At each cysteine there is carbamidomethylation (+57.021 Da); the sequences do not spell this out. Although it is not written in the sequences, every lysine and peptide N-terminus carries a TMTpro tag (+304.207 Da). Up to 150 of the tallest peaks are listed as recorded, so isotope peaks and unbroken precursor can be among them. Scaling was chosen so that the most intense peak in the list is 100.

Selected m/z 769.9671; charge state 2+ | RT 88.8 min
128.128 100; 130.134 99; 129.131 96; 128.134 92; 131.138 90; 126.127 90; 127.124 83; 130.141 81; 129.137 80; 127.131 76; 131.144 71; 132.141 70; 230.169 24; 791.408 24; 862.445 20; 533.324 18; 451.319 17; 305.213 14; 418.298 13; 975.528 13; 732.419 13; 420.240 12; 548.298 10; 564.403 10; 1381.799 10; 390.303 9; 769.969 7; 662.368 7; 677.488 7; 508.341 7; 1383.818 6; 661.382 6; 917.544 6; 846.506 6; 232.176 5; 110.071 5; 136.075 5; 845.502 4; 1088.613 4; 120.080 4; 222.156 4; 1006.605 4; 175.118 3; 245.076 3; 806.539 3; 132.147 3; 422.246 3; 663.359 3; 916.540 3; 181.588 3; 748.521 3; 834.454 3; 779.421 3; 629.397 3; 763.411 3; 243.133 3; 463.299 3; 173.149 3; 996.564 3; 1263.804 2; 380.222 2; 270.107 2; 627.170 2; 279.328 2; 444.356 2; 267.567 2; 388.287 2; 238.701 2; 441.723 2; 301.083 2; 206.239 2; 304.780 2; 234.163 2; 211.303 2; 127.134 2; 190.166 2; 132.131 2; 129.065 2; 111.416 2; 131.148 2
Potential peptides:
- LDEEALLK - 99%
Theoretical neutral mass: 1537.9213 Da; Intensity explained: 85%; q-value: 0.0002; Neutral mass: 1537.920 Da
Assigned peaks: reporter at 126.127, reporter at 127.124, reporter at 127.131, reporter at 127.134, reporter at 128.128, reporter at 128.134, reporter at 129.131, reporter at 129.137, reporter at 130.134, reporter at 130.141, reporter at 131.138, reporter at 131.144, reporter at 131.148, reporter at 132.141, reporter at 132.147, intact tag at 305.213, a(1) at 390.303, b(1) at 418.298, y(1) at 451.319, b(2) at 533.324, y(2) at 564.403, b(3) at 662.368, y(3) at 677.488, y(4) at 748.521, a(4) at 763.411, parent^2 at 769.969, b(4) at 791.408, a(5) at 834.454, b(5) at 862.445, b(6) at 975.528, y(6) at 1006.605, b(7) at 1088.613
Probable second peptide in the scan: DQLALAIGK (2+), giving y(2) at 508.341, b(2) at 548.298, b(3) at 661.382, b(4) at 732.419, b(5) at 845.502, b(6) at 916.540

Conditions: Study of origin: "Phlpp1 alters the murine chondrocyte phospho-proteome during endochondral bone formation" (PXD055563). Sample species: Mus musculus. Conditions of this sample: material: chondrocytes; extract: total protein (unenriched); fraction: 11. Proteins were digested with trypsin. These spectra were measured on Orbitrap Fusion Lumos.